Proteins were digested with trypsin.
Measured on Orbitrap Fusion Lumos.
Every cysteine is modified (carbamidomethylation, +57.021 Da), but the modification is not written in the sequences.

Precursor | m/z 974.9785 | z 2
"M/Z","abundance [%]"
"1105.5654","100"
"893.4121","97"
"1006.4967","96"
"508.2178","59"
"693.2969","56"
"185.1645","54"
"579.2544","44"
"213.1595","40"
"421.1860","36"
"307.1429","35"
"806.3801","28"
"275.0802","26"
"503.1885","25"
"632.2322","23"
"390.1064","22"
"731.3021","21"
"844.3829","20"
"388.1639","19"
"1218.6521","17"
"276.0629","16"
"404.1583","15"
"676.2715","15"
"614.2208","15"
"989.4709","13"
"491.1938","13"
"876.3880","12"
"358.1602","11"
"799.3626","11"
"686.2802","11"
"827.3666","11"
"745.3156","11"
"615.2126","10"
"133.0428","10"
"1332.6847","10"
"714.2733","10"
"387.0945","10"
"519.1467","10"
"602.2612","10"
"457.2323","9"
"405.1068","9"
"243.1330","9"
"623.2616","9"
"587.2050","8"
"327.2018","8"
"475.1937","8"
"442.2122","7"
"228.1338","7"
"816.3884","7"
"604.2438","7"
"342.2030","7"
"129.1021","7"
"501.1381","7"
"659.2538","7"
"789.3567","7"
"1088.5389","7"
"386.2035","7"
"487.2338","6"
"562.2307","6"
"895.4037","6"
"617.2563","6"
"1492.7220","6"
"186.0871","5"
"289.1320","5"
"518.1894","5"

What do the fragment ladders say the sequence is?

Taking the precursor at m/z 974.9785 with its charge of 2+, we get a neutral mass of 1947.942 Da.

Stepping through the y ions from the C-terminus, beginning from water plus a proton (19.018):
y2 307.1429: +288.1251 = maybe C(+57.02) + K; order not shown
y3 421.1860: +114.0431 = N
y4 508.2178: +87.0318 = S
y5 579.2544: +71.0366 = A
y6 693.2969: +114.0425 = N
y7 806.3801: +113.0832 = L/I
y8 893.4121: +87.0320 = S
y9 1006.4967: +113.0846 = L/I
y10 1105.5654: +99.0687 = V
y11 1218.6521: +113.0867 = L/I
y12 1332.6847: +114.0326 = N
y13 1492.7220: +160.0373 = C(+57.02)
Remaining mass between the last y ion and MH+: 456.23 = an unresolved gap

b series from the N-terminal end, starting value H+ (1.007):
b2 213.1595: +212.1522 = maybe L/I + V; order not shown
b3 342.2030: +129.0435 = E
b4 457.2323: +115.0293 = D
b5 617.2563: +160.0240 = C(+57.02)
b6 731.3021: +114.0458 = N
b7 844.3829: +113.0808 = L/I

Partial sequence: <gap 212.1522>EDCNLVLSLNASN<gap 288.1251>. Each L may be isoleucine.

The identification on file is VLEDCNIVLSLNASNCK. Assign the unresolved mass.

The gap of 212.1522 is VL, calculated 212.152.
The gap of 288.1251 is C(cam)K, calculated 288.126.
Calculated mass 1947.939 Da; observed 1947.942 Da.

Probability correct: 99%
Fragment matches: 129.1021 = y1-H2O, 133.0428 = Imm-C(cam), 185.1645 = a2, 186.0871 = internal NA, 213.1595 = b2, 228.1338 = internal NI, 243.1330 = internal LE, 275.0802 = internal CN, 276.0629 = internal DC, 289.1320 = y2-H2O, 307.1429 = y2, 327.2018 = internal NIV, 342.2030 = b3, 358.1602 = internal LED, 386.2035 = internal SLNA, 387.0945 = internal EDC-H2O, 388.1639 = internal CNI, 390.1064 = internal DCN, 404.1583 = y3-NH3, 405.1068 = internal EDC, 421.1860 = y3, 457.2323 = b4, 487.2338 = internal CNIV, 491.1938 = y4-NH3, 503.1885 = internal DCNI, 508.2178 = y4, 518.1894 = internal LEDC, 519.1467 = internal EDCN, 562.2307 = y5-NH3, 579.2544 = y5, 617.2563 = b5, 676.2715 = y6-NH3, 693.2969 = y6, 714.2733 = b6-NH3, 731.3021 = b6, 789.3567 = y7-NH3, 806.3801 = y7, 816.3884 = a7, 827.3666 = b7-NH3, 844.3829 = b7, 876.3880 = y8-NH3, 893.4121 = y8, 989.4709 = y9-NH3, 1006.4967 = y9, 1088.5389 = y10-NH3, 1105.5654 = y10, 1218.6521 = y11, 1332.6847 = y12, 1492.7220 = y13